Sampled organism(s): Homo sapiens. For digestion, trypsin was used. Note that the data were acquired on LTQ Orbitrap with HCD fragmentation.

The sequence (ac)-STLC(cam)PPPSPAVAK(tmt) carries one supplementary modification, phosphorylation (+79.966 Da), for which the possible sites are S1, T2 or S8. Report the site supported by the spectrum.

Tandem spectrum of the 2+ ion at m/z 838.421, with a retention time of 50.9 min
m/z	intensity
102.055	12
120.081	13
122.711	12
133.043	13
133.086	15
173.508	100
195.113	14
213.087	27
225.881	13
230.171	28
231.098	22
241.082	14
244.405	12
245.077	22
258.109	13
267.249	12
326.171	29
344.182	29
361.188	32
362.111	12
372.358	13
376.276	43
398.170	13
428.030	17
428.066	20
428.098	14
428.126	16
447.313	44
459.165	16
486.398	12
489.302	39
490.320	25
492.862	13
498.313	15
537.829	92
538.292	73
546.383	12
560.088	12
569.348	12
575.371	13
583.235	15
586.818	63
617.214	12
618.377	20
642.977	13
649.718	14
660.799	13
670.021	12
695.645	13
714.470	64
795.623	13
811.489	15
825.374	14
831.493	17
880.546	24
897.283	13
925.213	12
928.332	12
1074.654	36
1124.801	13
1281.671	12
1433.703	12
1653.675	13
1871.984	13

What is seen for b3 at 344.182, y8^2 at 538.292 and y9^2 at 586.818 fits S8 and does not fit T2. For b3 at 344.182, y8^2 at 538.292 and y9^2 at 586.818, S8 gives a match and placement on S1 gives none. The modification sits at S8, so the peptide is (ac)-STLC(cam)PPPS(ph)PAVAK(tmt).

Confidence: 0.99
Peak assignments: 102.055 is a1, 133.043 is imm(C(cam)), 195.113 is internal PP, 213.087 is b2-18, 230.171 is intact tag, 231.098 is b2, 326.171 is b3-18, 344.182 is b3, 362.111 is internal PPS(ph), 376.276 is y1, 447.313 is y2, 459.165 is internal PPPS(ph), 489.302 is y8-98^2, 537.829 is y9-98^2, 538.292 is y8^2, 546.383 is y3, 586.818 is y9^2, 714.470 is y5, 880.546 is y7-98, 1074.654 is y9-98